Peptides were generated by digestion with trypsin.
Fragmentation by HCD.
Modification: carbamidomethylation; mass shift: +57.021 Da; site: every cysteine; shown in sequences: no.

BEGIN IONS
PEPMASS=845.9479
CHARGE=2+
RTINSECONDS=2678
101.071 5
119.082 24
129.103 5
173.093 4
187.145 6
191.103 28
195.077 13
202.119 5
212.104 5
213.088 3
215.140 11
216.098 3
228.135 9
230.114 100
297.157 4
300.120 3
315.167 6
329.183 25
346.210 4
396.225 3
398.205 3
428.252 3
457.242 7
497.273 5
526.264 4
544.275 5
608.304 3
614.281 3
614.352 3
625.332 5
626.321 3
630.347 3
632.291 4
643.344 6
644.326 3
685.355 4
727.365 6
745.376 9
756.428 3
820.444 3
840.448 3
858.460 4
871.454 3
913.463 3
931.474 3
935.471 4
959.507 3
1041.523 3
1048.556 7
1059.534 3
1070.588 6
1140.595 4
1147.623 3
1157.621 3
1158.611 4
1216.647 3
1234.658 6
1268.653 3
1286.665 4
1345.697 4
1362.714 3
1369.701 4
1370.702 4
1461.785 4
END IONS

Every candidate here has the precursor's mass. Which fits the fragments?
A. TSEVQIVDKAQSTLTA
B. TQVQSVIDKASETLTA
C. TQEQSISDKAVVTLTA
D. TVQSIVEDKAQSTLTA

TQVQSVIDKASETLTA, labeled B. Matched b and y ions stand at 2 for A, 18 for B, 4 for C and 4 for D.

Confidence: confident
Annotation: 101.071 [Q immonium]; 173.093 [y2-H2O+]; 187.145 [internal-TL-CO]; 191.103 [y2+]; 202.119 [a2+]; 212.104 [b2-H2O+]; 213.088 [b2-NH3+]; 215.140 [internal-TL]; 216.098 [internal-QS]; 228.135 [internal-QV]; 230.114 [b2+]; 297.157 [internal-VQS-H2O]; 315.167 [internal-VQS]; 329.183 [b3+]; 428.252 [internal-QSVI]; 457.242 [b4+]; 526.264 [b5-H2O+]; 544.275 [b5+]; 625.332 [b6-H2O+]; 626.321 [b6-NH3+]; 643.344 [b6+]; 685.355 [b13-H2O++]; 756.428 [b7+]; 820.444 [y8+]; 871.454 [b8+]; 935.471 [y9+]; 1048.556 [y10+]; 1070.588 [b10+]; 1140.595 [b11-NH3+]; 1147.623 [y11+]; 1157.621 [b11+]; 1216.647 [y12-H2O+]; 1234.658 [y12+]; 1268.653 [b12-H2O+]; 1286.665 [b12+]; 1345.697 [y13-NH3+]; 1362.714 [y13+]; 1369.701 [b13-H2O+]; 1370.702 [b13-H2O+ isotope]; 1461.785 [y14+]